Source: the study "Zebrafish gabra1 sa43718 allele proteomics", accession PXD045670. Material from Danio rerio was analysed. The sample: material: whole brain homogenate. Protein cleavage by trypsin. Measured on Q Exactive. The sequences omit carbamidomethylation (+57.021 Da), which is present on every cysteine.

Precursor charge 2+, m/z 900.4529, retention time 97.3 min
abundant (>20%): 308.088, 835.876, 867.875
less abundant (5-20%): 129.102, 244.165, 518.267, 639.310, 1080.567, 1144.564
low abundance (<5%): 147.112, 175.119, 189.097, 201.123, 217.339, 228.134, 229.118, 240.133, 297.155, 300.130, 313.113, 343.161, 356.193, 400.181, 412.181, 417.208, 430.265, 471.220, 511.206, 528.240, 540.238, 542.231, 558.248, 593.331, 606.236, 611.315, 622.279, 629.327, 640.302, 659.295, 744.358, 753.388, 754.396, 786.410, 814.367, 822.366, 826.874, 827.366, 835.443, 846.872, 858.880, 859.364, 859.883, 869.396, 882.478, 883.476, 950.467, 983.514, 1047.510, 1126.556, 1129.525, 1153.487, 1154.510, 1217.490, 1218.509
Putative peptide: DLNGQKPPGAAEQM(ox)TVK (prob. 0.99)
Modified residues: oxidation on M14 | Elemental formula: C75H126N22O27S | Monoisotopic mass: 1798.8883 Da | Mass error: +1.6 ppm | Share of listed intensity explained: 22% | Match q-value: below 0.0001 | Protein: ELAV-like protein 1a isoform X1 (elavl1a, A0AC58GEJ1) | Neutral mass: 1798.891 Da | Residues whose order the peaks leave open: D1-L2, G9-V16
Peak labels: 1144.564 -> y(11); 1080.567 -> y(11)-CH4SO; 129.102 -> y(1)-H2O; 639.310 -> b(6)-NH3; 400.181 -> b(4); 201.123 -> a(2); 417.208 -> b(8)-NH3^2+; 1047.510 -> y(10); 229.118 -> b(2); 430.265 -> y(4)-CH4SO; 983.514 -> y(10)-CH4SO; 528.240 -> b(5); 753.388 -> b(7); 343.161 -> b(3); 147.112 -> y(1); 950.467 -> y(9); 1126.556 -> y(11)-H2O